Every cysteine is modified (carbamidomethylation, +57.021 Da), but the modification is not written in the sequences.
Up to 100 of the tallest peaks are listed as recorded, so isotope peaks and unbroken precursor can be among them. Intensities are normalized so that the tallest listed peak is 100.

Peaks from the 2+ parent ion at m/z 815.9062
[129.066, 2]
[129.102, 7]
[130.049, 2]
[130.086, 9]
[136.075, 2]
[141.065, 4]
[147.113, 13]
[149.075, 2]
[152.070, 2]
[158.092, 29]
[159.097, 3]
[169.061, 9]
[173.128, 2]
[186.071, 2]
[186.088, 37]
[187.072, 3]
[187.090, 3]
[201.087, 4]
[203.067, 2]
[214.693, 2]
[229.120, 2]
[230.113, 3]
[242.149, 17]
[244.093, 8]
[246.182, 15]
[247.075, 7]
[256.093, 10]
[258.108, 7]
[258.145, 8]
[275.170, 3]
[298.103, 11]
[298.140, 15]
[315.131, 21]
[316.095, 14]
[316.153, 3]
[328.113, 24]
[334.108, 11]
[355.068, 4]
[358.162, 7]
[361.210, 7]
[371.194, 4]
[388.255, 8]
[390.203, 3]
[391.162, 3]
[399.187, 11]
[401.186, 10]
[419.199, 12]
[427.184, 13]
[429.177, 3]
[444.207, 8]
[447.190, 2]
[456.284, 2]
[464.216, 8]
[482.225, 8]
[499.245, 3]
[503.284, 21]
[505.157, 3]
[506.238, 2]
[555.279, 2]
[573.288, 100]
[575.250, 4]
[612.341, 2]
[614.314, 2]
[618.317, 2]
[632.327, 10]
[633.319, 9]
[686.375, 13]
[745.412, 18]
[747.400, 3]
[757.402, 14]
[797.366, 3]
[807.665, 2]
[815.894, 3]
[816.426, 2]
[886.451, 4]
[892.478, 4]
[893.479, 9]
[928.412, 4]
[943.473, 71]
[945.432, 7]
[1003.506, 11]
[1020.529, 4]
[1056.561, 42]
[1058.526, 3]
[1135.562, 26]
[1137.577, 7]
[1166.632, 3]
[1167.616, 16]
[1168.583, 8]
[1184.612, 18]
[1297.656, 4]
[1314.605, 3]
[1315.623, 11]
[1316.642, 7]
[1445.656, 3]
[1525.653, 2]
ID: MN[+0.9840]SIQLGEALPDDVK
Estimated confidence: 0.99
Next best: none
Chemical formula: C69H115N17O26S | Precursor mass error: +3.6 ppm | Backbone bonds with an ion: 12 of 14 | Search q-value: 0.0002 | Protein: Hsp70-binding protein 1 (LOC113495605, A0A7E5VPK9) | Protein's organism: Trichoplusia ni | Order not shown by the fragments: M1-N2, P11-D12
Identified fragments: 129.102 [y1-H2O] | 130.086 [y1-NH3] | 147.113 [y1] | 169.061 [internal-GE-H2O] | 187.072 [internal-GE] | 201.087 [internal-EA] | 203.067 [internal-N[+0.9840]S] | 242.149 [internal-IQ] | 246.182 [y2] | 247.075 [b2] | 258.108 [internal-GEA] | 298.140 [internal-N[+0.9840]SI-H2O] | 316.095 [b3-H2O] | 316.153 [internal-N[+0.9840]SI] | 328.113 [internal-PDD] | 334.108 [b3] | 361.210 [y3] | 371.194 [internal-LGEA] | 419.199 [a4] | 427.184 [internal-PDDV] | 429.177 [b4-H2O] | 444.207 [internal-N[+0.9840]SIQ] | 447.190 [b4] | 555.279 [y5-H2O] | 573.288 [y5] | 575.250 [b5] | 686.375 [y6] | 757.402 [y7] | 886.451 [y8] | 928.412 [b9-NH3] | 943.473 [y9] | 945.432 [b9] | 1056.561 [y10] | 1058.526 [b10] | 1137.577 [b11-H2O] | 1184.612 [y11]

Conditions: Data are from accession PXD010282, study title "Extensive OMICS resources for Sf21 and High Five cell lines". Species in the dataset: Spodoptera frugiperda and Trichoplusia ni. Experimental condition: strain: High Five; material: cells; extract: tryptic peptides, high pH reversed-phase prefractionated; method: MaxQuant Andromeda peak list, HCD FTMS. Protein digestion was performed with trypsin. The peak lists were processed by MaxQuant, which moves fragments of known charge to their 1+ m/z.